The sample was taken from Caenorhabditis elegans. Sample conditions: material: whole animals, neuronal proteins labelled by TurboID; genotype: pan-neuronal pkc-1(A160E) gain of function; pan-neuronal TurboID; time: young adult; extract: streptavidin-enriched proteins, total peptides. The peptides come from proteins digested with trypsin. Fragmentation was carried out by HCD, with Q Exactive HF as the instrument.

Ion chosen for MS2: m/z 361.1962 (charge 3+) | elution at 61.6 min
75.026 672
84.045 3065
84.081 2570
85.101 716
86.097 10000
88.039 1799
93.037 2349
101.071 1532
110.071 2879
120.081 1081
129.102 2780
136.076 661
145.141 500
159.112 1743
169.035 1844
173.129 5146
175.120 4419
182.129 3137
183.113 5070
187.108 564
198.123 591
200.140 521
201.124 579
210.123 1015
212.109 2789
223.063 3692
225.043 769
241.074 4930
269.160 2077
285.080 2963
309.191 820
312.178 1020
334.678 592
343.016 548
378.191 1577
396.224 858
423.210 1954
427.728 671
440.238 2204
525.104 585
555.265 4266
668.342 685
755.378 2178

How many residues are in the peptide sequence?
Residue count: 9.

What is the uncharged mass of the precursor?
1080.567 Da, where the mass equals 3 times (m/z − 1.00728).

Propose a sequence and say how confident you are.
- QVVSIDQHR: 99%

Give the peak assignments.
175.12 y1, 312.18 y2, 440.24 y3, 555.27 y4, 668.34 y5, 334.68 y5^2, 755.38 y6, 378.19 y6^2, 427.73 y7^2, 423.21 y3-NH3, 212.11 y3-NH3^2, 210.12 b2-H2O, 309.19 b3-H2O, 396.22 b4-H2O, 101.07 a1, 200.14 a2, 159.11 VS-CO internal, 173.13 SI-CO internal, 183.11 SI-H2O internal, 187.11 VS internal, 201.12 SI internal, 84.05 imm(Q-NH3), 86.10 imm(L/I), 88.04 imm(D), 110.07 imm(H)